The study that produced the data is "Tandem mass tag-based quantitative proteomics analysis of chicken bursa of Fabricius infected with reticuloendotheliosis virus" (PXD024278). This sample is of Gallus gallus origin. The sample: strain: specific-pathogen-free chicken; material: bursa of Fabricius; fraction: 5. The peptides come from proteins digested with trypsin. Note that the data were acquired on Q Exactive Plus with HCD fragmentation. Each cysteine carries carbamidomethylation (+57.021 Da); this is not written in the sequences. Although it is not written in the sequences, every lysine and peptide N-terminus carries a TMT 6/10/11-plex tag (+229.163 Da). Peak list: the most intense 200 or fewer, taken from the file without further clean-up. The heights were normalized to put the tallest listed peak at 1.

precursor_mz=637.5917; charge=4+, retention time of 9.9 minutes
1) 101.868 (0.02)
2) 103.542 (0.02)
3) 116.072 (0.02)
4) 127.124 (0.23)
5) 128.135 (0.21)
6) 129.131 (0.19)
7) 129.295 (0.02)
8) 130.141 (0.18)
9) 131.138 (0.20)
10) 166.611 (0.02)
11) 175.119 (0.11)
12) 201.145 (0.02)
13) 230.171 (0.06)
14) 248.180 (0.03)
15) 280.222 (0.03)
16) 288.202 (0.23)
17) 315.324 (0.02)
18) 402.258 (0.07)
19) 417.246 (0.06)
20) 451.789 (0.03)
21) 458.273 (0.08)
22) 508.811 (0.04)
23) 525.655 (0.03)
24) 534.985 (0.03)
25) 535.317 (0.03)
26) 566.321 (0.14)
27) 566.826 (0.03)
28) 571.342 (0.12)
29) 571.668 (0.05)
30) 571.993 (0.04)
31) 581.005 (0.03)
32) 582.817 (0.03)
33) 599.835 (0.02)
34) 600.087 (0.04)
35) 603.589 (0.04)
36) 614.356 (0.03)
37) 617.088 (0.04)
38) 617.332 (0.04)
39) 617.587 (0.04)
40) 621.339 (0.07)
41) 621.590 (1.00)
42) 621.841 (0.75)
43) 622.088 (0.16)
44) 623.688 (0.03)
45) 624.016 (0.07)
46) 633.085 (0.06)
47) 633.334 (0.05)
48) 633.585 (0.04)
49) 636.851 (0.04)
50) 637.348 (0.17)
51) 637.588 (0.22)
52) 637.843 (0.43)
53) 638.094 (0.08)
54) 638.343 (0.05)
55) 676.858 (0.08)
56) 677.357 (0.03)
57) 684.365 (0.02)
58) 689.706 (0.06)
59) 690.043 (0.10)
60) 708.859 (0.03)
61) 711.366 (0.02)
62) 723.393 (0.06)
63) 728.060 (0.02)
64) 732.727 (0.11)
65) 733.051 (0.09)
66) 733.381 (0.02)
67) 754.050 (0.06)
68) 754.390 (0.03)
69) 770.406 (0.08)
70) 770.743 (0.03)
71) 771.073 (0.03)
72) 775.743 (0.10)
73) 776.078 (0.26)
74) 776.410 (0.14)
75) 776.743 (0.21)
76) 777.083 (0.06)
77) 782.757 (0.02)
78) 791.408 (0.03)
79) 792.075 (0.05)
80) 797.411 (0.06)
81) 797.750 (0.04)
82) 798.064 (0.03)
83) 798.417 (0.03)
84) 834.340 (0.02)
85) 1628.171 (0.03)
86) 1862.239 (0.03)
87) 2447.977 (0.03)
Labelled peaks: y1 = 175.119, y2 = 288.202, y3 = 417.246, y9^2+ = 708.859, b3^2+ = 402.258, b4^2+ = 451.789, b5^2+ = 508.811, b6^2+ = 566.321, b8^3+ = 534.985, b10^3+ = 623.688, b13^3+ = 754.050, y9-CH4SO^2+ = 676.858, precursor-CH4SO^4+ = 621.590, precursor-H2O^4+ = 633.085, precursor-NH3^4+ = 633.334, precursor^4+ = 637.588, tag ion = 230.171, reporter ion = 127.124, reporter ion = 128.135, reporter ion = 129.131, reporter ion = 130.141, reporter ion = 131.138, b8^3+ iso1 = 535.317, b6^2+ iso1 = 566.826, precursor-CH4SO^4+ iso1 = 621.841, precursor-CH4SO^4+ iso2 = 622.088, precursor-NH3^4+ iso1 = 633.585, precursor^4+ iso1 = 637.843, precursor^4+ iso2 = 638.094, precursor^4+ iso3 = 638.343, y9-CH4SO^2+ iso1 = 677.357, b13^3+ iso1 = 754.390
Candidates, best first:
1. KSEVNDKNHEM[Oxidation]DEIR, 0.99
Modified residues: oxidation on M11 | Elemental formula: C98[13C]12H182N27[15N]3O36S | Theoretical neutral mass: 2546.3367 Da | Error: +0.4 ppm | Intensity explained: 62% | Backbone bonds with an ion: 9 of 14 | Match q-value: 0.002 | Protein match: Structural maintenance of chromosomes protein (SMC1, Q8AWB7) | Organism: Gallus gallus | Measured neutral mass: 2546.338 Da | Residues the ladder does not order: K1-E3, K7-N8, H9-E10, M11-D12